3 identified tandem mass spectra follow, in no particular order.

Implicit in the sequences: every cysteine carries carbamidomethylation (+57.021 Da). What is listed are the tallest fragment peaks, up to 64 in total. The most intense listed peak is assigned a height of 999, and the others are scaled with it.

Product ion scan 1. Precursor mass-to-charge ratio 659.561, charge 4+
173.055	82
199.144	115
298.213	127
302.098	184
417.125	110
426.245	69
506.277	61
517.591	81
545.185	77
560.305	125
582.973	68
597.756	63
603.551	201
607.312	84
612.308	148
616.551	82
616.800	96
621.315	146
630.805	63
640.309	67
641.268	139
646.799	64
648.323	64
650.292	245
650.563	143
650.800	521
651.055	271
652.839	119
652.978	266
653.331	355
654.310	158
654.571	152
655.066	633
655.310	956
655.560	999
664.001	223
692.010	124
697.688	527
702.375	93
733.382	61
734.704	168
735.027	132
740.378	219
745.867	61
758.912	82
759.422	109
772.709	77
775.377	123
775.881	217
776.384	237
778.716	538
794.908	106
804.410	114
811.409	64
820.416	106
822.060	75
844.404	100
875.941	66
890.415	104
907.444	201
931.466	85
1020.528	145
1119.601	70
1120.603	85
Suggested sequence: DGEDQTQDVELVETRPAGDGTFQK, 90%
Annotation: b2 (173.055); b3 (302.098); b4 (417.125); internal-TRPA (426.245); b5 (545.185); y16+++ (582.973); y22++++ (616.551); y22++++ 13C (616.800); y17+++ (621.315); y23++++ (630.805); precursor-H2O++++ (655.066); precursor-NH3++++ (655.310); precursor-NH3++++ 13C (655.560); y18+++ (664.001); y19+++ (697.688); y20+++ (740.378); y21+++ (778.716); y17++ (931.466)

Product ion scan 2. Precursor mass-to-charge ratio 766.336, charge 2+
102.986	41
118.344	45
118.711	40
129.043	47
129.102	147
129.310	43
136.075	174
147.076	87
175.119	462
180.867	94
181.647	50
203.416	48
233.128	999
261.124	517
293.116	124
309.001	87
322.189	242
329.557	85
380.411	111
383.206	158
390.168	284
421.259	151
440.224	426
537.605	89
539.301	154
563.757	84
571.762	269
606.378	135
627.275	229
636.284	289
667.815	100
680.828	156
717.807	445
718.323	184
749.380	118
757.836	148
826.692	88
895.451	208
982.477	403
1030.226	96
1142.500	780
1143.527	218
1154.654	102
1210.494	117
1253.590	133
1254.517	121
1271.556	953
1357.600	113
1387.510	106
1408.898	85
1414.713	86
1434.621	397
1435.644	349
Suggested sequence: PYECSECGKVFR, 99%
Annotation: imm Y (136.075); y1 (175.119); a2 (233.128); b2 (261.124); internal-YE (293.116); y2 (322.189); b3 (390.168); y3 (421.259); y9++ (571.762); y5 (606.378); y10-H2O++ (627.275); y10++ (636.284); y11++ (717.807); y6-NH3 (749.380); precursor-NH3++ (757.836); y7 (895.451); y8 (982.477); y9 (1142.500); b10 (1210.494); y10-NH3 (1254.517); y10 (1271.556); y11 (1434.621)

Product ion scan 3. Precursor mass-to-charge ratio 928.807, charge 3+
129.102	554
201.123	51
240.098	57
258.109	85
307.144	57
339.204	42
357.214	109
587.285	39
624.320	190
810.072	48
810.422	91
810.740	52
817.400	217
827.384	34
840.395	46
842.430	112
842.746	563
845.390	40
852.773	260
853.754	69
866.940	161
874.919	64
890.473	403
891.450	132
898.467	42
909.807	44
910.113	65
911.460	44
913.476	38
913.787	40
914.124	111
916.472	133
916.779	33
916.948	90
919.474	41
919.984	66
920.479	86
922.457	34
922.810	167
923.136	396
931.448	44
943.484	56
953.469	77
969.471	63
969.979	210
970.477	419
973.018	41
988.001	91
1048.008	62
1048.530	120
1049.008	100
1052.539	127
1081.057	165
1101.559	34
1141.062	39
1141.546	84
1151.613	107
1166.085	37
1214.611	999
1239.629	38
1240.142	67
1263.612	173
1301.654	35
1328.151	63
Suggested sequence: DLKPENILLDCQGHVVLTDFGLCK, 99%
Annotation: y1-H2O (129.102); a2 (201.123); y2 (307.144); b3-H2O (339.204); b3 (357.214); y5 (624.320); y21+++ (810.072); b7 (810.422); b14++ (817.400); y7 (840.395); y22+++ (852.773); b15++ (866.940); y15++ (874.919); b16++ (916.472); y16-H2O++ (922.457); precursor-H2O+++ (922.810); precursor-NH3+++ (923.136); y16++ (931.448); y8 (953.469); b17++ (973.018); y17++ (988.001); y9 (1052.539); b19++ (1081.057); y19++ (1101.559); b10 (1151.613); y20++ (1166.085); y21++ (1214.611); b22++ (1239.629)

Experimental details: Precursors were fragmented using HCD. The peptides are synthetic standards.